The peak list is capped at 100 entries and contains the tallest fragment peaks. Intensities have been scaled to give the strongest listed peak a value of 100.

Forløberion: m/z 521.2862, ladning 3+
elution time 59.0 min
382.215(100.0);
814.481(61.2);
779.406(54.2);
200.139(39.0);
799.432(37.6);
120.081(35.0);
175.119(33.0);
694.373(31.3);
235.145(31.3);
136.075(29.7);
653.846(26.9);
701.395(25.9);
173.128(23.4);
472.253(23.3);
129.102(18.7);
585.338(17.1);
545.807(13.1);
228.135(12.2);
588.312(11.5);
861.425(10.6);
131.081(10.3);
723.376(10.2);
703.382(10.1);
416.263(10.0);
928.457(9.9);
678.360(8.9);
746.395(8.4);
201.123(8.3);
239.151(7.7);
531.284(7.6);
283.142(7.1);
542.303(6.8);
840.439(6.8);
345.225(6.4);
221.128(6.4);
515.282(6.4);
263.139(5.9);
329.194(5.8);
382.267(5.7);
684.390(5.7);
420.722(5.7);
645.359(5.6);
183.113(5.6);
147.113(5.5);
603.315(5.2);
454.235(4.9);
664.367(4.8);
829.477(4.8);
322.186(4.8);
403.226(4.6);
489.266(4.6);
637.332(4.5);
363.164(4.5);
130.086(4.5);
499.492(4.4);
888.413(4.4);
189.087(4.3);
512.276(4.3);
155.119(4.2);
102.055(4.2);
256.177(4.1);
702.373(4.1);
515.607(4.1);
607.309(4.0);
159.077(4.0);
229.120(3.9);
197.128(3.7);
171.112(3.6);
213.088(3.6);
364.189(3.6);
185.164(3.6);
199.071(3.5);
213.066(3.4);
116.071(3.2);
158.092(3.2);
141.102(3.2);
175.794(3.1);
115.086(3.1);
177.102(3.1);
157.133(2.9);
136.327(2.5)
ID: VRTDIVDGFRLDR, 0.99
Mods: none
Explained intensity: 43%
Backbone bonds with an ion: 7 of 12
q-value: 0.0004
Protein's organism: Pisum sativum
Measured neutral mass: 1560.837 Da
Stretches of unproven order: V1-R2, V6-D7, G8-R10, L11-D12
Matched peaks: 175.119 is y1; 403.226 is y3; 382.215 is y6^2; 489.266 is y8^2; 545.807 is y9^2; 603.315 is y10^2; 653.846 is y11^2; 256.177 is b2; 472.253 is b4; 585.338 is b5; 799.432 is b7; 694.373 is b12^2; 158.092 is y1-NH3; 542.303 is y4-NH3; 746.395 is y6-NH3; 861.425 is y7-NH3; 723.376 is y12-NH3^2; 239.151 is b2-NH3; 120.081 is b2-NH3^2; 454.235 is b4-H2O; 515.282 is p-H2O^3; 515.607 is p-NH3^3; 201.123 is int. DI-CO; 229.120 is int. DI

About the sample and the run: The analysed material came from Lathyrus oleraceus. Sample details: material: chloroplast membrane fraction; extract: sucrose gradient membrane fraction, in-gel tryptic digest. Digested with trypsin. The spectra were recorded on Orbitrap Eclipse.